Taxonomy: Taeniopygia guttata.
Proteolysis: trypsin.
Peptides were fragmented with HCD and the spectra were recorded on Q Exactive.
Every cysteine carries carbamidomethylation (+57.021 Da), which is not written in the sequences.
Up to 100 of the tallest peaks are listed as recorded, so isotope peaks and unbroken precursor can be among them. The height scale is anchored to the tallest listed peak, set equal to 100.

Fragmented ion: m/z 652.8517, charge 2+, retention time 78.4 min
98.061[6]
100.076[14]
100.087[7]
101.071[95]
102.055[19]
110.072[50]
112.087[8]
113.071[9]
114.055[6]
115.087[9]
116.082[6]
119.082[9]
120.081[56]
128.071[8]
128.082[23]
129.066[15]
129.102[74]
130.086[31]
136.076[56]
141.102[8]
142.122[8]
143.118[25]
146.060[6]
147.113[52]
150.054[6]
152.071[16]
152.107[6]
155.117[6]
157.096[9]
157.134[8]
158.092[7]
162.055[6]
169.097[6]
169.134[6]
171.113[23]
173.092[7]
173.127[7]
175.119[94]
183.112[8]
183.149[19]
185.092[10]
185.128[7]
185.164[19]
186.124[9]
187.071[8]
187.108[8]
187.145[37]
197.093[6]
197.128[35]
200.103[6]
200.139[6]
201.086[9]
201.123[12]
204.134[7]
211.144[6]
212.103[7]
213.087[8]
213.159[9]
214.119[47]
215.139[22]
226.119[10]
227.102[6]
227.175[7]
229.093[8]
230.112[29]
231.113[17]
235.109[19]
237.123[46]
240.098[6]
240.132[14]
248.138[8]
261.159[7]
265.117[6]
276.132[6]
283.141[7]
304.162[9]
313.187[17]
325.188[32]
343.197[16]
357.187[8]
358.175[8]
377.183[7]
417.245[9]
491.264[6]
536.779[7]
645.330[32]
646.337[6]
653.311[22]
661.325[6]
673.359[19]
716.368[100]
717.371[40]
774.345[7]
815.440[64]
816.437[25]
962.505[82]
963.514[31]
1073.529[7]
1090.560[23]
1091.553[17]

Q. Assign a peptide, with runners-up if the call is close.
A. LTQFVANNLER (confidence 0.99)

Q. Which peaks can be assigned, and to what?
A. y6+ = 716.368, Imm-Q = 101.071, y1+ = 175.119, y8+ = 962.505, y7+ = 815.440, Imm-F = 120.081, y6+ isotope = 717.371, a2+ = 187.145, b2-H2O+ = 197.128, y5+ = 645.330, b3-H2O+ = 325.188, y8+ isotope = 963.514, y7+ isotope = 816.437, y9+ = 1090.560, b2+ = 215.139, Imm-E = 102.055, y9+ isotope = 1091.553, b3+ = 343.197, y2+ = 304.162, y3+ = 417.245, Imm-R-NH3 = 112.087, y9-NH3+ = 1073.529, y9-H2O++ = 536.779, y1-NH3+ = 158.092, internal TQF = 377.183, y5+ isotope = 646.337

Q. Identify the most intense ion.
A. m/z 716.368 is assigned as y6+, that is, the last 6 residues (ANNLER), charge 1+.

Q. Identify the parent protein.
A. BLOC-1 related complex subunit 6 (A0A674HLM4), residues 162 to 172.

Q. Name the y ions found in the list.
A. y1, y2, y3, y5, y6, y7, y8 and y9.

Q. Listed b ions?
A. b2 and b3.